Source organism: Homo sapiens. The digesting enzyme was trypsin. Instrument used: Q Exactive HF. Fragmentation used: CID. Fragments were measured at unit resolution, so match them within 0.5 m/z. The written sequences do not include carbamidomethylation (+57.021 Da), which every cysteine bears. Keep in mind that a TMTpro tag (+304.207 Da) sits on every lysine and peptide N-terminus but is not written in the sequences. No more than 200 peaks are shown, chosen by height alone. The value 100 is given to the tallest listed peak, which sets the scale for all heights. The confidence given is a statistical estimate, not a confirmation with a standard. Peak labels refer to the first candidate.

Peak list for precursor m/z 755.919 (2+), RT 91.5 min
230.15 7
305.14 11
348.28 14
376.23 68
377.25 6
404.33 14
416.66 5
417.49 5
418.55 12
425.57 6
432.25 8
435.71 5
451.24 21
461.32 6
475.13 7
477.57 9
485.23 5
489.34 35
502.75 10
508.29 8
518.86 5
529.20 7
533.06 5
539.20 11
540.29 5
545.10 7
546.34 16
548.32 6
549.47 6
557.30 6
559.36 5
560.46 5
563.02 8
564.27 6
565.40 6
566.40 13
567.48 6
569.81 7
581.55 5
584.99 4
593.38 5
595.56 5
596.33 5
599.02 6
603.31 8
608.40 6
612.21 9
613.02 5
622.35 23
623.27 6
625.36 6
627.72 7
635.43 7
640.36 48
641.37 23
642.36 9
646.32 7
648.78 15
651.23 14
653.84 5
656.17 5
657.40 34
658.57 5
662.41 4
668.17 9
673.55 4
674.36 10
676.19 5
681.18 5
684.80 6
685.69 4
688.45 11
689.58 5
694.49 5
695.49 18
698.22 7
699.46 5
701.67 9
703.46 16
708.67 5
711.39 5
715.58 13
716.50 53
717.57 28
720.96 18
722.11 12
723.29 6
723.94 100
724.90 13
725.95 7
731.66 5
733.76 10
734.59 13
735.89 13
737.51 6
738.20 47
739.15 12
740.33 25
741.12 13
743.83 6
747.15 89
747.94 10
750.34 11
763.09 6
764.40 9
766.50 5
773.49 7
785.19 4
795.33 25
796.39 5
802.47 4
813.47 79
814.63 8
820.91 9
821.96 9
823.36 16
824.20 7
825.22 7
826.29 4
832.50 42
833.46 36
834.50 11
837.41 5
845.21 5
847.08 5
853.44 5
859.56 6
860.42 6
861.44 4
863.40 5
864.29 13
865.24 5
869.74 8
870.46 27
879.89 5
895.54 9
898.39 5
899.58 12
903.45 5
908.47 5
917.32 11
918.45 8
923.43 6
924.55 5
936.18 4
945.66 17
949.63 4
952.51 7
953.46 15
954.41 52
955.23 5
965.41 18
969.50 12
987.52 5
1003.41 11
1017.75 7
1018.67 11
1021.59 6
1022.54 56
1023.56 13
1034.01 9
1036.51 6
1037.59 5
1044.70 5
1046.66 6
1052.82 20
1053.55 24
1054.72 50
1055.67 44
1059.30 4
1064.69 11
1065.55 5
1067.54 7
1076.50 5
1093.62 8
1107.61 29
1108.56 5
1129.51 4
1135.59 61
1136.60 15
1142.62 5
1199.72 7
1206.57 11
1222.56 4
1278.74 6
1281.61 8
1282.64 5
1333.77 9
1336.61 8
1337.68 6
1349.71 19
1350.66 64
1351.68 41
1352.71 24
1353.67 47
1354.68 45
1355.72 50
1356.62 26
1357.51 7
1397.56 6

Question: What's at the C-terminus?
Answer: Arginine (R)

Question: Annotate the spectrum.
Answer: 651.23: y6; 738.20: y7; 795.33: y8; 908.47: y9; 965.41: y10; 1022.54: y11; 1135.59: y12; 489.34: b2; 546.34: b3; 603.31: b4; 716.50: b5; 773.49: b6; 860.42: b7; 1064.69: b9; 899.58: b8-H2O; 1046.66: b9-H2O; 348.28: a1; 461.32: a2; 688.45: a5; 376.23: y3 or b1; 747.15: parent-H2O^2; 717.57: b5 M+1; 739.15: y7 M+1; 796.39: y8 M+1; 861.44: b7 M+1; 1023.56: y11 M+1; 1065.55: b9 M+1; 1136.60: y12 M+1

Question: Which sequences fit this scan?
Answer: ALGGLGSGFASNR [very high, 99%]

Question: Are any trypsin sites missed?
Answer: Zero missed sites.

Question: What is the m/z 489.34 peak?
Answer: The peak at m/z 489.34 is assigned to b2, which represents the first 2 residues (AL), charge 1+.

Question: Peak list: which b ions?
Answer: b2, b3, b4, b5, b6, b7 and b9.

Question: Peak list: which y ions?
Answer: y6, y7, y8, y9, y10, y11 and y12.